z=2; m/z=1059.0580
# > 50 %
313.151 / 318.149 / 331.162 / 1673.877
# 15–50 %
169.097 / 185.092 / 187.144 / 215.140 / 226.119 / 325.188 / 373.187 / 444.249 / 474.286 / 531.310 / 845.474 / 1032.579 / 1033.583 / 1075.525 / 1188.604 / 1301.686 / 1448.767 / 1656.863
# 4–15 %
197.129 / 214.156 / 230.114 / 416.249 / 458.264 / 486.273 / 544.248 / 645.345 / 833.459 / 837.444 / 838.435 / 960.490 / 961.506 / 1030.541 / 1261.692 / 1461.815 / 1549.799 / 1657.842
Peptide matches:
* TTQIPQFILDDSLNGPPEK(+4) (99%)
Modified residues: a SILAC label on K19
Elemental formula: C94H145[2H]4N23O32
Calculated mass: 2116.0990 Da
Intensity explained: 65%
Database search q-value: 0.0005
Protein match: Putative ATP-dependent RNA helicase DHX57 (DHX57, Q6P158)
Protein's organism: Homo sapiens
Measured neutral mass: 2116.101 Da
Order taken from the database: T1-Q3, P5-Q6, S12-L13, P16-K19
Fragment assignments: 1673.877 -> y15; 313.151 -> b3-H2O; 331.162 -> b3; 226.119 -> PQ internal; 1188.604 -> y11; 185.092 -> b2-H2O; 1448.767 -> y13; 373.187 -> PQF internal; 1075.525 -> y10; 474.286 -> y4; 845.474 -> y8; 1301.686 -> y12; 1656.863 -> y15-NH3; 444.249 -> b4; 531.310 -> y5; 837.444 -> y15 2+; 645.345 -> y6; 230.114 -> TQ internal; 960.490 -> y9; 416.249 -> a4; 486.273 -> IPQF internal

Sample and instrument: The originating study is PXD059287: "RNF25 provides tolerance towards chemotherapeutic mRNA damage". The sample was taken from Homo sapiens. Conditions of this sample: strain: HAP1; material: cells; dose: 5 µM; time: 4 hours; extract: diGly (ubiquitin remnant) peptide enrichment. Proteolysis was carried out with trypsin. Data were collected with HCD fragmentation on Q Exactive Plus.